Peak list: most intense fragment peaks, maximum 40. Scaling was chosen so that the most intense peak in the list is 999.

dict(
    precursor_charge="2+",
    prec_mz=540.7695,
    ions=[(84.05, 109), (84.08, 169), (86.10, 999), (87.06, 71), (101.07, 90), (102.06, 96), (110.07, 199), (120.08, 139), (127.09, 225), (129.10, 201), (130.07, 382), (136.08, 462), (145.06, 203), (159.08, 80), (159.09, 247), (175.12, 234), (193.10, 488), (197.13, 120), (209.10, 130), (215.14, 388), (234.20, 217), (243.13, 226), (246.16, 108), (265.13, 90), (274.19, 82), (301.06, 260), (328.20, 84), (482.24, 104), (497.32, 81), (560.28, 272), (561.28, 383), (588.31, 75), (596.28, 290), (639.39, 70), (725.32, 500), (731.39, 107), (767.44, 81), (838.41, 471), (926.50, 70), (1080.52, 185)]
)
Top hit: ELLENSGYR
Reliability: very high
Mods: none
Chemical formula: C46H73N13O17
Precursor error: -0.3 ppm
Intensity explained: 47%
Bond coverage: 5 of 8
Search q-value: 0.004
From protein: Two-component response regulator PprB (pprB, Q9HWA4)
Residues: 26-34
Organism: Pseudomonas aeruginosa
Ion assignments:
mz,ion
86.10,Imm-L/I
725.32,y6
838.41,y7
136.08,Imm-Y
215.14,a2
596.28,y5
175.12,y1
243.13,b2
145.06,internal SG
84.05,Imm-E-H2O
482.24,y4
102.06,a1
87.06,Imm-N

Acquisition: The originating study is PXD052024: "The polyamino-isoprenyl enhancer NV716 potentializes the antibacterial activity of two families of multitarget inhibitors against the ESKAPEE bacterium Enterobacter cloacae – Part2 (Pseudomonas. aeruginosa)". The origin of the sample is Pseudomonas aeruginosa BWHPSA046. Sample conditions: strain: PAO1; material: total cell lysate; extract: streptavidin enrichment of desthiobiotin-clicked proteins. The enzyme used for digestion was trypsin. Acquisition was done on Q Exactive Plus. Fragment peaks have been charge-reduced to 1+ wherever their charge could be determined.